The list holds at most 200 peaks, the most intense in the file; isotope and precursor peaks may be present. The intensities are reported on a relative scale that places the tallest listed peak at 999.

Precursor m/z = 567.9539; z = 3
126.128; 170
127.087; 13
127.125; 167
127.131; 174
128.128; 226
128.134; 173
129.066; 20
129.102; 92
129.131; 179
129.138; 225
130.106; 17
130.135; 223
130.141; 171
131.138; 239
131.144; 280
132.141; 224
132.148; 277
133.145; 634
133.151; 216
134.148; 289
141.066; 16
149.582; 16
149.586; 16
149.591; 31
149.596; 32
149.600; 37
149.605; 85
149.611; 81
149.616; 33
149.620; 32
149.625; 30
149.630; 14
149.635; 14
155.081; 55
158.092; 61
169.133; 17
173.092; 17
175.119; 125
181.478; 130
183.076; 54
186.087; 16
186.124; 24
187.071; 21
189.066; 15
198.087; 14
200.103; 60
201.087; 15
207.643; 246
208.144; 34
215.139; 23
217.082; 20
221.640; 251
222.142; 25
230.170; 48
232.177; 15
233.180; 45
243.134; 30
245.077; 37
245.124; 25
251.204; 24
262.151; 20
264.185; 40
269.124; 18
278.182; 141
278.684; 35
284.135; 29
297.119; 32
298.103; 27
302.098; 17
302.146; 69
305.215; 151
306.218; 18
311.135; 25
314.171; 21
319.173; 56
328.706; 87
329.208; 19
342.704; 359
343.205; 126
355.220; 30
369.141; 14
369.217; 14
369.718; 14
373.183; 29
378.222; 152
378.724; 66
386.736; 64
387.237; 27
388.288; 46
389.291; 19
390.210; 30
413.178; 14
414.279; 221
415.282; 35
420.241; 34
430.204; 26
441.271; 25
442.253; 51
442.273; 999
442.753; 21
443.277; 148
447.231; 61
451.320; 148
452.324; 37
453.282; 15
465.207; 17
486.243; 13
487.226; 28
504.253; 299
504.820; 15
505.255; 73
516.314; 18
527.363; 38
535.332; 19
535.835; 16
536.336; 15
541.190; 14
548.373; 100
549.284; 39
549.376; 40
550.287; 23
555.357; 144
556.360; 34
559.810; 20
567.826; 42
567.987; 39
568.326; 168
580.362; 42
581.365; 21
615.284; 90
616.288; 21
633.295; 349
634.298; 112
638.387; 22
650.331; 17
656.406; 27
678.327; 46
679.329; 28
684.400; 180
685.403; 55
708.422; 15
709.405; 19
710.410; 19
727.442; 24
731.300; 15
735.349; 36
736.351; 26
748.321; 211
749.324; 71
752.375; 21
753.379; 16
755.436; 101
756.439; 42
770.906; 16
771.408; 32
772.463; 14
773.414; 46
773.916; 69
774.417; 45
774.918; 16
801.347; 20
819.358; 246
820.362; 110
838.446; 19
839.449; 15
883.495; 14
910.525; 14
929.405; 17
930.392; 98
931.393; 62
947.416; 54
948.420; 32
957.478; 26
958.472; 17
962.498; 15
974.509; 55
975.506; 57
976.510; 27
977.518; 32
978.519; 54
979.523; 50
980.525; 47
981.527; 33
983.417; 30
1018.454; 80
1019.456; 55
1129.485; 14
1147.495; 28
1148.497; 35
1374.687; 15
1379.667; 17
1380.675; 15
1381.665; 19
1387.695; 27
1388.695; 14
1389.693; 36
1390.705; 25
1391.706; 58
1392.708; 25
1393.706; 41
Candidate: (+304.21)-HLEAQADEGGAGSR
Match confidence: 0.99
Alternative assignments: nothing close
Elemental formula: C63[13C]7H113N21[15N]2O26 | Precursor error: -0.2 ppm | Matched intensity: 73% | Taxon: Mus musculus | Precursor neutral mass: 1700.840 Da
Marked peaks: y1 175.119, y2 262.151, y3 319.173, y4 390.210, y5 447.231, y6 504.253, y7 633.295, y8 748.321, y9 819.358, y10 947.416, y11 1018.454, y12 1147.495, b1 442.273, b1++ 221.640, b2 555.357, b2++ 278.182, b3 684.400, b3++ 342.704, b4 755.436, b4++ 378.222, b5 883.495, b5++ 442.253, y1-NH3 158.092, y2-NH3 245.124, y3-NH3 302.146, y4-NH3 373.183, y5-NH3 430.204, y6-H2O 486.243, y6-NH3 487.226, y7-H2O 615.284, y8-NH3 731.300, y9-H2O 801.347, y10-H2O 929.405, y10-NH3 930.392, y10-H2O++ 465.207, y12-H2O 1129.485, b4-H2O++ 369.217, a1 414.279, a2 527.363, a3 656.406, a4 727.442, int(GA) 129.066, int(EA-CO) 173.092, int(EA-H2O) 183.076, int(GGA) 186.087, int(AD) 187.071, int(AQ) 200.103, int(EA) 201.087, int(LE-CO) 215.139, int(DE-CO) 217.082, int(LE) 243.134, int(DE) 245.077, int(DEG) 302.098, int(LEA) 314.171, cleaved tag 305.215, tag reporter 126.128, tag reporter 127.125, tag reporter 127.131, tag reporter 128.128, tag reporter 128.134, tag reporter 129.131, tag reporter 129.138, tag reporter 130.135, tag reporter 130.141, tag reporter 131.138, tag reporter 131.144, tag reporter 132.141, tag reporter 132.148, tag reporter 133.145, tag reporter 133.151, tag reporter 134.148, b1++ iso1 222.142, b2++ iso1 278.684, cleaved tag iso1 306.218, b3++ iso1 343.205, b4++ iso1 378.724, a1 iso1 415.282, b5++ iso1 442.753, b1 iso1 443.277, y6 iso1 505.255, b2 iso1 556.360, y7-H2O iso1 616.288, y7 iso1 634.298, b3 iso1 685.403, y8 iso1 749.324, b4 iso1 756.439, y9 iso1 820.362, y10-NH3 iso1 931.393, y10 iso1 948.420, y11 iso1 1019.456, y12 iso1 1148.497

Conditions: Species in the dataset: Homo sapiens and Mus musculus. Sample conditions: run type: fraction series; material: hippocampus; tmt channels: wild type and Crbn knockout mice (4 each); fraction: 4. Digested with trypsin. Instrument: Orbitrap Eclipse; fragmentation: HCD.